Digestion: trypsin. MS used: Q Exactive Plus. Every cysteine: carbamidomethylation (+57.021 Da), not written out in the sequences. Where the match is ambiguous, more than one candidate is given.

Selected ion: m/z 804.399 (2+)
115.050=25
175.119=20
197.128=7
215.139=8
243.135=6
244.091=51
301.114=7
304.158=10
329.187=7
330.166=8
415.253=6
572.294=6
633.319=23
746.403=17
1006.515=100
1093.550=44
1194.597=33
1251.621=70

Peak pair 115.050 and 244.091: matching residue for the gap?
Here the gap is 129.041, a match for glutamate (E) with its residue mass of 129.043.

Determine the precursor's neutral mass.
The value is 1606.783 Da, the product of (m/z − 1.00728) and 2.

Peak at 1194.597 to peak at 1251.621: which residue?
Observed 57.024, residue mass 57.021, matched to glycine (G).

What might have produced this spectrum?
GGEIGTSPYISLEER [99%]

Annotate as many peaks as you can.
1006.515 = y8, 1251.621 = y11, 244.091 = b3, 1093.550 = y9, 1194.597 = y10, 115.050 = b2, 633.319 = y5, 175.119 = y1, 746.403 = y6, 304.158 = y2, 215.139 = int EI-CO, 330.166 = int SLE, 243.135 = int EI